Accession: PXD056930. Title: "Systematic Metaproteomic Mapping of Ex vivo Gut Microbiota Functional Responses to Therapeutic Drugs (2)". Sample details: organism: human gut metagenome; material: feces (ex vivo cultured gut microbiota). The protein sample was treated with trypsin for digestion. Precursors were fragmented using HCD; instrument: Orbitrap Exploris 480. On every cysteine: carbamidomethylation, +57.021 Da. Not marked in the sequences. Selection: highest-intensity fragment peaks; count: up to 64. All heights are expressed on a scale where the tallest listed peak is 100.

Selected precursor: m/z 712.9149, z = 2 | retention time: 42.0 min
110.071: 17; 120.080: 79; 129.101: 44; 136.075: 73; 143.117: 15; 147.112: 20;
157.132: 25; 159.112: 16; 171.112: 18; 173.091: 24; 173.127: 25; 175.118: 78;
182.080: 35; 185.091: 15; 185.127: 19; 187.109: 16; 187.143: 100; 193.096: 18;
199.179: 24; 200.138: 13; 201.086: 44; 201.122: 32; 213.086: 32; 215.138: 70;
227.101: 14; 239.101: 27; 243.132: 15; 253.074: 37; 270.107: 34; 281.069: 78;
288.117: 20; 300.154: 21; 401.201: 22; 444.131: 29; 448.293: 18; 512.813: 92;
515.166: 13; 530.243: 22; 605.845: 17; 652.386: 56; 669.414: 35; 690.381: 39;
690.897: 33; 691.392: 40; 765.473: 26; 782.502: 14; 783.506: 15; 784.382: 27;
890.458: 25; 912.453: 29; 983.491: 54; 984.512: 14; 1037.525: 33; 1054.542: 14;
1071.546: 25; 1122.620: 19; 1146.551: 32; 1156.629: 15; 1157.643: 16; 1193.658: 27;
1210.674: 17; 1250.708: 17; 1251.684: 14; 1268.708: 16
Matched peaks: y1 +R = 175.118, y5 = 669.414, y6 +L = 782.502, y7 2+ +I = 448.293, y8 2+ +E = 512.813, y10 +AD = 1210.674, y10 2+ = 605.845, b2 +TL = 215.138, b4 +AD = 401.201, b5 +E = 530.243, b11 = 1250.708, y5-NH3 = 652.386, y6-NH3 = 765.473, y9-NH3 = 1122.620, y10-NH3 = 1193.658, a2 = 187.143, int LAD = 300.154
Suggested sequence: TLADEILPQLRR
Certainty: near certain, 99%
Calculated monoisotopic mass: 1423.8147 Da | Error: +0.4 ppm | Share of listed intensity explained: 33% | Backbone bonds with an ion: 6 of 11 | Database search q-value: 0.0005 | Observed mass: 1423.815 Da | Stretches of unproven order: T1-L2, A3-D4, P8-R11